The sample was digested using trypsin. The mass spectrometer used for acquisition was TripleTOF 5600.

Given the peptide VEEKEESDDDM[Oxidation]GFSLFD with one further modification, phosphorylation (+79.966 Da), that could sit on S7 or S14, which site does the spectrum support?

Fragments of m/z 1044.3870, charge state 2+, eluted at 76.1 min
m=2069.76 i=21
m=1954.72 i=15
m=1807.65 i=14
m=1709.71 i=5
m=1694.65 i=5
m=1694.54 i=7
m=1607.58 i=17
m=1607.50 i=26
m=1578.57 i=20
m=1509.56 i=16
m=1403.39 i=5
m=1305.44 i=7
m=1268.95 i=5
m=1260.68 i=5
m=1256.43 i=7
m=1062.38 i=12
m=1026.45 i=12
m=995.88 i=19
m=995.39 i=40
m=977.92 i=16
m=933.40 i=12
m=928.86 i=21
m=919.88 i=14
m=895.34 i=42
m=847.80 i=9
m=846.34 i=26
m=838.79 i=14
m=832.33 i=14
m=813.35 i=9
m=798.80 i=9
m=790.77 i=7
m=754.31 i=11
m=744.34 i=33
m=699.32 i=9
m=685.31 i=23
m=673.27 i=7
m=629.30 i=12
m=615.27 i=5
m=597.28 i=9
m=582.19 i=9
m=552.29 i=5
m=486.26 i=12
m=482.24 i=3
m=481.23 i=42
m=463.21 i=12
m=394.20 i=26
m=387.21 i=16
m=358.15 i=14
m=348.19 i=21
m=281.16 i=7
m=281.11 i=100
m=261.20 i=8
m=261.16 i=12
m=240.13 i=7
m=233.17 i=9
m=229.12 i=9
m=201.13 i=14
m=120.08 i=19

Localized to S7: VEEKEES[Phospho]DDDM[Oxidation]GFSLFD. Looking at y(4) at 481.23, y(6) at 685.31 and b(10) at 1256.43, the match is with S7, not with S14.

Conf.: very strong
Annotation:
281.11 → y(2)
394.20 → y(3)
481.23 → y(4)
685.31 → y(6)
229.12 → b(2)
358.15 → b(3)
486.26 → b(4)
744.34 → b(6)
1256.43 → b(10)
847.80 → b(14)^2
1807.65 → b(15)
1954.72 → b(16)
597.28 → b(5)-H2O
813.35 → b(7)-H3PO4
1509.56 → b(13)-H3PO4
798.80 → b(14)-H3PO4^2
838.79 → b(14)-H2O^2
1709.71 → b(15)-H3PO4
895.34 → b(15)-H2O^2
201.13 → a(2)
995.39 → parent-H3PO4^2
233.17 → internal LF-CO
261.16 → internal LF
348.19 → internal FSL
120.08 → Imm-F